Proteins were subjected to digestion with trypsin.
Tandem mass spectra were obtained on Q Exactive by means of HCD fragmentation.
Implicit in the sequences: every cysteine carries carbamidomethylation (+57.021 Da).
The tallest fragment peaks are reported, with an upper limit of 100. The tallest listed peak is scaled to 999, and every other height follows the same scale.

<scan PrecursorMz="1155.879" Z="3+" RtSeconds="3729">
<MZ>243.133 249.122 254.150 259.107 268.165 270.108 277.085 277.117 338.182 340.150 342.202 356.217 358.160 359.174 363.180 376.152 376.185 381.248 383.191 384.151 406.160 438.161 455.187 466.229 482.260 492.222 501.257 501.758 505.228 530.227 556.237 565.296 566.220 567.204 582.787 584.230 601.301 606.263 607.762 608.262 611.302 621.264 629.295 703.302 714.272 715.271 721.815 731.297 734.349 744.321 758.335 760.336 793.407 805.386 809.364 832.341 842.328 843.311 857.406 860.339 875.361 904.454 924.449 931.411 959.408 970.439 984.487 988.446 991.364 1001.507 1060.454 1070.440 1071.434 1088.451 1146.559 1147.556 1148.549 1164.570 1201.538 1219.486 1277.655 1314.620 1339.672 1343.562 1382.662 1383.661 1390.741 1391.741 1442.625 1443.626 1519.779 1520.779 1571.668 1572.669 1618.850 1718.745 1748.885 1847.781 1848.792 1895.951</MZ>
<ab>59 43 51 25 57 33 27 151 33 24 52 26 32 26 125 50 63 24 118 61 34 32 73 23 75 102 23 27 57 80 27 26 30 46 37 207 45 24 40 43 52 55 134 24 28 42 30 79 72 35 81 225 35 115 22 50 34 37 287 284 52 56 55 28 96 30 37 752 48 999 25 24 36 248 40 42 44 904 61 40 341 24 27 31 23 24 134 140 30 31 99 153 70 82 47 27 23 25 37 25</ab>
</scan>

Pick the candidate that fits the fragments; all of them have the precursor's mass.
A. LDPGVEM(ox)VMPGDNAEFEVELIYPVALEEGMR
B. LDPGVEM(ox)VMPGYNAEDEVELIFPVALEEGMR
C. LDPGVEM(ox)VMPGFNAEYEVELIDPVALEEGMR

A, namely LDPGVEM(ox)VMPGDNAEFEVELIYPVALEEGMR. Matched b and y ions stand at 24 for A, 14 for B and 14 for C.

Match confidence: 0.99
Peak annotations: 243.133 int(EL); 249.122 int(EF-CO); 254.150 int(PGV); 259.107 int(EF-H2O); 268.165 int(PVA); 270.108 int(DPG); 277.085 int(EM(ox)); 277.117 int(EF); 340.150 int(EVE-H2O); 342.202 int(VEL); 356.217 int(ELI); 358.160 int(EVE); 363.180 y3; 376.152 int(VEM(ox)); 376.185 int(FEV); 381.248 int(PVAL); 383.191 b4; 384.151 int(PGDN); 406.160 int(EFE); 455.187 int(PGDNA); 482.260 b5; 492.222 y4; 501.257 y9++; 501.758 y9++ iso1; 505.228 int(EFEV); 530.227 int(PGVEM(ox)); 582.787 y10++; 584.230 int(PGDNAE); 611.302 b6; 621.264 y5; 629.295 int(PGVEM(ox)V); 734.349 y6; 758.335 b7; 793.407 b8-CH4SO; 805.386 y7; 857.406 b8; 904.454 y8; 924.449 b9-CH4SO; 970.439 b9-H2O; 984.487 y9-NH3; 988.446 b9; 1001.507 y9; 1146.559 y10-H2O; 1147.556 y10-H2O iso1; 1164.570 y10; 1277.655 y11; 1390.741 y12; 1391.741 y12 iso1; 1442.625 b14; 1443.626 b14 iso1; 1519.779 y13; 1520.779 y13 iso1; 1571.668 b15; 1572.669 b15 iso1; 1618.850 y14; 1718.745 b16; 1847.781 b17; 1848.792 b17 iso1